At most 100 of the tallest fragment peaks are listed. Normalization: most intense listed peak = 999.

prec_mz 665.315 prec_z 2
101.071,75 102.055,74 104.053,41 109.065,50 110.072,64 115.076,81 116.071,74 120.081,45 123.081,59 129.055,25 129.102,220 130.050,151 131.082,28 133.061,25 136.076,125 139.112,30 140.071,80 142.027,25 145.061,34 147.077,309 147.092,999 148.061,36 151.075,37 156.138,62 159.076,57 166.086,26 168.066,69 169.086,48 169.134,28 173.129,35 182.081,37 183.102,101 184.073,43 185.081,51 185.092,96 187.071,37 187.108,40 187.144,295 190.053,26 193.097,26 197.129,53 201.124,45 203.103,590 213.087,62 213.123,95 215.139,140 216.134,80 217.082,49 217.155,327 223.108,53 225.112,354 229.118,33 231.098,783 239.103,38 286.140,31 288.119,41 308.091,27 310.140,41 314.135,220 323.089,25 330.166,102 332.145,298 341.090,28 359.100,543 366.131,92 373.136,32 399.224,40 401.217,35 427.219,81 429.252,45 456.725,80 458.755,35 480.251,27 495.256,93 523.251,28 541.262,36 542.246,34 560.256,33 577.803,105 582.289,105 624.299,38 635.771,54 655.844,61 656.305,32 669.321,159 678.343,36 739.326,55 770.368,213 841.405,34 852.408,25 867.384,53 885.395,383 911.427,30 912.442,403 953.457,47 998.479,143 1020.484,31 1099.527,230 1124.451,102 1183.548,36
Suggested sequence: TETLDTSSKGYQ
Estimated probability: 0.99
Mods: none; Monoisotopic mass: 1328.6096 Da; Matched intensity: 41%; Cleavages seen: 9 of 11; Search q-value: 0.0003; Protein: Synaptogyrin-3 (Syngr3, Q8R191); Protein positions: 214-225; Observed mass: 1328.615 Da; Residues the ladder does not order: T1-E2, K9-G10
Matched peaks: y1 147.077; y2 310.140; y4 495.256; y5 582.289; y6 669.321; y7 770.368; y8 885.395; y9 998.479; y10 1099.527; b2 231.098; b3 332.145; b5 560.256; b10 1020.484; b11 1183.548; y1-17 130.050; y8-18 867.384; y10-18(2+) 541.262; b2-18 213.087; b3-18 314.135; b4-18 427.219; b5-18 542.246; a2 203.103; precursor-18(2+) 656.305; TLD internal 330.166; immonium Q 101.071; immonium E 102.055; immonium Y 136.076

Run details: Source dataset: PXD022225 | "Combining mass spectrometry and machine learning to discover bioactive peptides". This one is from Mus musculus. The peptides under study were measured in the absence of a protease digestion step. Fragmentation was carried out by HCD.